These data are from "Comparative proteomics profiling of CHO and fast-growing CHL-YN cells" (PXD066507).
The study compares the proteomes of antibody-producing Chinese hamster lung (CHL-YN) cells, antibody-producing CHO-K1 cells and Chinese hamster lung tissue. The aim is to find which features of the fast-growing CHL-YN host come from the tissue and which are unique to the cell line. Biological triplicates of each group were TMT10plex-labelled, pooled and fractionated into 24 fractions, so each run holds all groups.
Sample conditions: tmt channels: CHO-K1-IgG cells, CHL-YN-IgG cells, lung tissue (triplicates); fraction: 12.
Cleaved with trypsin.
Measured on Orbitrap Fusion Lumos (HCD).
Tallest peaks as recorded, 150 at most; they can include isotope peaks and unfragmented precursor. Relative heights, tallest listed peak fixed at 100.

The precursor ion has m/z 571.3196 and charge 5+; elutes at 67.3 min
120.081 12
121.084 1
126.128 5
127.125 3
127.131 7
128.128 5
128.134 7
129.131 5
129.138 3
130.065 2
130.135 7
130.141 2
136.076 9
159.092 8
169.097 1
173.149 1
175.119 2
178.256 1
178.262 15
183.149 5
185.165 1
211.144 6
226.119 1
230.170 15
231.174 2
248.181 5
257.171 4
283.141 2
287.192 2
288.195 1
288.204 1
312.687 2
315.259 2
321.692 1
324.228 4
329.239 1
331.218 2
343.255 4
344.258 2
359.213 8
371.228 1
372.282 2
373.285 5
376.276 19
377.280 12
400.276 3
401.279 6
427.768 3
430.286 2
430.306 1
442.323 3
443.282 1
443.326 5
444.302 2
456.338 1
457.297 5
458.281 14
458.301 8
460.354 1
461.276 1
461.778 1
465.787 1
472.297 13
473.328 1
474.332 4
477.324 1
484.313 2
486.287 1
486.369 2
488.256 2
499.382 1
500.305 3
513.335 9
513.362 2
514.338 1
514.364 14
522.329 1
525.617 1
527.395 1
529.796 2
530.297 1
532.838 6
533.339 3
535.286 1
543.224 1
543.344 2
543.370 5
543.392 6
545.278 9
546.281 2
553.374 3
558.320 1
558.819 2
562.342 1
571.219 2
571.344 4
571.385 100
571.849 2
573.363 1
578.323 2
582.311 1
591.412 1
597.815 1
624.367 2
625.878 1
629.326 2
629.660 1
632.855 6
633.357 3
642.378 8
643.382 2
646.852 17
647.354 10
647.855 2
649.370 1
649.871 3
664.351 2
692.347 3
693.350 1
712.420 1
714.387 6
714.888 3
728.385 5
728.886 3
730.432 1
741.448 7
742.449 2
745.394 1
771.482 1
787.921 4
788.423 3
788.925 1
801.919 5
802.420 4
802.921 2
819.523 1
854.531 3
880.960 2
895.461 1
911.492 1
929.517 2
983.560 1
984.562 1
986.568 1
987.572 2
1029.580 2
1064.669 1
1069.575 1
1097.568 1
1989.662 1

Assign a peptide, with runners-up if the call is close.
{"(tmt)-EEGFPIRPHYFWPLLVEHK(tmt)": "99%"}

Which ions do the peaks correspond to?
  376.276 y1
  513.335 y2
  257.171 y2++
  642.378 y3
  321.692 y3++
  741.448 y4
  371.228 y4++
  854.531 y5
  427.768 y5++
  484.313 y6++
  1064.669 y7
  532.838 y7++
  625.878 y8++
  359.213 b1
  488.256 b2
  545.278 b3
  692.347 b4
  529.796 b7++
  578.323 b8++
  646.852 b9++
  728.385 b10++
  801.919 b11++
  629.326 b13+++
  624.367 y3-H2O
  312.687 y3-H2O++
  331.218 a1
  664.351 a4
  324.228 int. PLL
  120.081 immonium F
  136.076 immonium Y
  159.092 immonium W
  230.170 intact tag
  126.128 reporter
  127.125 reporter
  127.131 reporter
  128.128 reporter
  128.134 reporter
  129.131 reporter
  129.138 reporter
  130.135 reporter
  130.141 reporter
  121.084 immonium F isotope
  231.174 intact tag isotope
  514.338 y2 isotope
  530.297 b7++ isotope
  533.339 y7++ isotope
  546.281 b3 isotope
  629.660 b13+++ isotope
  643.382 y3 isotope
  647.354 b9++ isotope
  647.855 b9++ 2nd isotope
  693.350 b4 isotope
  728.886 b10++ isotope
  742.449 y4 isotope
  802.420 b11++ isotope
  802.921 b11++ 2nd isotope

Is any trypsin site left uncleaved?
Zero.